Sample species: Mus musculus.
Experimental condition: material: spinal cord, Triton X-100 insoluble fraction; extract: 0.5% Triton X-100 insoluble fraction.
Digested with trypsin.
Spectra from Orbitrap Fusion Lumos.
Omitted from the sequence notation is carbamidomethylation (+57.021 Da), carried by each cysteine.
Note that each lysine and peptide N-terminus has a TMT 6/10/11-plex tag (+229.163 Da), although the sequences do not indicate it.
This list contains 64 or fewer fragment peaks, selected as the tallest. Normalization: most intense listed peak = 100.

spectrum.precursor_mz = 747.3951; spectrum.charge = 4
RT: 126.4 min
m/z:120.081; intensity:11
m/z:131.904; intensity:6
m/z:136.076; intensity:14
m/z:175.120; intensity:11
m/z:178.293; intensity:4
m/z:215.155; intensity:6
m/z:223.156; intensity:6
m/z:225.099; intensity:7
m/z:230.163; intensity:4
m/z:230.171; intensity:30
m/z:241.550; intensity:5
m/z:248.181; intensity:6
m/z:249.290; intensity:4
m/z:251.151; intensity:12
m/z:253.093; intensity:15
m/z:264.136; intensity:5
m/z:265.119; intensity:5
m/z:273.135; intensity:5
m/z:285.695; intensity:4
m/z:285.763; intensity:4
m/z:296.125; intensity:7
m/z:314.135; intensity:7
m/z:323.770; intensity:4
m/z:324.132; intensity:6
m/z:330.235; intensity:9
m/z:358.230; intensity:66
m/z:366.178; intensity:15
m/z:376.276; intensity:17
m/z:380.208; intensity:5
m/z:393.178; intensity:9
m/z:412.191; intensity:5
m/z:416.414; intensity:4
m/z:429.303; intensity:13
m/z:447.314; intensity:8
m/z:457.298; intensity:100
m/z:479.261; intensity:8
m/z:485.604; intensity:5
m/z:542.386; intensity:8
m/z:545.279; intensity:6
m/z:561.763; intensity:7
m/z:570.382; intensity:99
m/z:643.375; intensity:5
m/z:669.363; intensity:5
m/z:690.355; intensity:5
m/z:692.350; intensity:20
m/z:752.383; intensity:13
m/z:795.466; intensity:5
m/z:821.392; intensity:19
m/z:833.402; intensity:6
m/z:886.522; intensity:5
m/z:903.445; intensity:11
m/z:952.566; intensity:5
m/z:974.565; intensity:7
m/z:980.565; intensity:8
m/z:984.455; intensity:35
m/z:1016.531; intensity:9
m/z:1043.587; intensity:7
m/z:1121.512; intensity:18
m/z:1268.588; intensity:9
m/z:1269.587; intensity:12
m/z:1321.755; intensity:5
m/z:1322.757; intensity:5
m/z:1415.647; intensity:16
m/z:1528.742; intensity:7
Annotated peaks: y1 (175.120), y4 (545.279), y5 (692.350), y6 (821.392), y7 (984.455), y8 (1121.512), y9 (1268.588), y10 (1415.647), y11 (1528.742), y12^2 (833.402), b1 (358.230), b2 (457.298), b3 (570.382), b7 (980.565), b10 (1321.755), a1 (330.235), a2 (429.303), a3 (542.386), a7 (952.566), HL-28 internal (223.156), DH-28 internal (225.099), HL internal (251.151), DH internal (253.093), PSE-18 internal (296.125), PSE internal (314.135), LDH internal (366.178), LLDH internal (479.261), F immonium (120.081), Y immonium (136.076), intact tag (230.171), y9 13C (1269.587), b10 13C (1322.757)
Proposed sequence: QVLPPSELLDHLFFHYEFQNQR (prob. 0.99)
Chemical formula: C137[13C]4H205N34[15N]O37
Precursor error: +5.8 ppm
Matched intensity: 75%
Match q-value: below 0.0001
Protein: NLR family member X1 (Nlrx1, Q3TL44)
Residues: 668-689
Species: Mus musculus